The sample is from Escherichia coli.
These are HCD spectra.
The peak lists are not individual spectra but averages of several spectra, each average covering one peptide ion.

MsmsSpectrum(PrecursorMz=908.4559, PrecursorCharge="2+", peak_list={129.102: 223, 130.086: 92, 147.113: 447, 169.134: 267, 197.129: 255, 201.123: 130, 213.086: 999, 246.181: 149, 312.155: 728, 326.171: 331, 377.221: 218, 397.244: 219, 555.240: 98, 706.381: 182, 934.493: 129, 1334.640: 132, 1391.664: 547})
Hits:
  VPDIGGDEVEVTEVMVK, probability 0.99
Modifications: none
Molecular formula: C78H130N18O29S
Backbone bonds with an ion: 9 of 16
Protein: Dihydrolipoyllysine-residue acetyltransferase component of pyruvate dehydrogenase complex (aceF, P06959)
Position in protein: 211-227
Order not fixed by the main ion series: V1-P2, G6-V9, E10-V11, T12-V14
Assignments:
ion	m/z
y1-H2O	129.10
y1-NH3	130.09
y1	147.11
a2	169.13
b2	197.13
int(VT)	201.12
int(PD)	213.09
y2	246.18
b3	312.16
int(PDI)	326.17
y3	377.22
int(PDIGGD)	555.24
y6	706.38
y8	934.49
y12	1334.64
y13	1391.66